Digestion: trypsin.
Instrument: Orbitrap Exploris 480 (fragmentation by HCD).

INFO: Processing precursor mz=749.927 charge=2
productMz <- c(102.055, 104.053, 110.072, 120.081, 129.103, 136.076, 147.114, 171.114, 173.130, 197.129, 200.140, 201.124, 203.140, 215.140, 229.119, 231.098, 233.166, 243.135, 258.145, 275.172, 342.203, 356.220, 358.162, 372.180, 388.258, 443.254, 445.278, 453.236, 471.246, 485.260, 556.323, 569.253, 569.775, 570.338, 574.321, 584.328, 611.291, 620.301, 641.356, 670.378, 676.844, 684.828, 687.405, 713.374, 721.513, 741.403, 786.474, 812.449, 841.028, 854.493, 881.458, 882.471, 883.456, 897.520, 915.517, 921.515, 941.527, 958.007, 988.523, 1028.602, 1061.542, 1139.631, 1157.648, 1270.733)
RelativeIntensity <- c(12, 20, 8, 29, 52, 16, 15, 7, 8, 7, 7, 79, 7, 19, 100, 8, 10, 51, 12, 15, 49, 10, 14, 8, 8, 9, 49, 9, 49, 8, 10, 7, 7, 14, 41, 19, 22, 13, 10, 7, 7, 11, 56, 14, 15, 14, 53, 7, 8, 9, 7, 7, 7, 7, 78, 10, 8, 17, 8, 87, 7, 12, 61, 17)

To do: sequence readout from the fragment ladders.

Neutral mass 1497.839 Da (precursor m/z 749.927, 2+).

y series read C-terminus first; origin at water plus a proton (19.018):
y1 147.114: +128.096 = K
y2 275.172: +128.058 = Q
y3 388.258: +113.086 = L/I
y4 445.278: +57.020 = G
y5 574.321: +129.043 = E
y6 687.405: +113.084 = L/I
y7 786.474: +99.069 = V
y8 915.517: +129.043 = E
y9 1028.602: +113.085 = L/I
y10 1157.648: +129.046 = E
y11 1270.733: +113.085 = L/I
What remains between the final y ion and the whole peptide (MH+)? 228.11 = a gap that fits D + L/I, or E + V (order open)

Beginning at a proton (1.007), read the b ions from the N-terminus:
b2 229.119: +228.112 = a gap that fits D + L/I, or E + V, or M + P (order open)
b3 342.203: +113.084 = L/I
b4 471.246: +129.043 = E
b5 584.328: +113.082 = L/I
b6 713.374: +129.046 = E
b7 812.449: +99.075 = V

Sequence with mass gaps: <228.112>LELEVLEGLQK. I and L are not distinguished.

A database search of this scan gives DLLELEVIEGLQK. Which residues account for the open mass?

DL accounts for the 228.112 gap (calc. 228.111).
Total: 1497.829 Da calculated, 1497.839 Da from the precursor.

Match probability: 99%
Peak annotations:
- y_1, 147.114
- y_2, 275.172
- y_3, 388.258
- y_4, 445.278
- y_5, 574.321
- y_6, 687.405
- y_7, 786.474
- y_8, 915.517
- y_9, 1028.602
- y_10, 1157.648
- y_11, 1270.733
- b_2, 229.119
- b_3, 342.203
- b_4, 471.246
- b_5, 584.328
- b_6, 713.374
- b_7, 812.449
- y_1-H2O, 129.103
- y_2-NH3, 258.145
- y_6-NH3, 670.378
- y_10-H2O, 1139.631
- b_4-H2O, 453.236
- a_2, 201.124
- a_4, 443.254
- internal-GL, 171.114
- internal-LE-CO, 215.140
- internal-LE, 243.135
- internal-LLE, 356.220
- internal-ELE, 372.180
- internal-LELE, 485.260
- E immonium, 102.055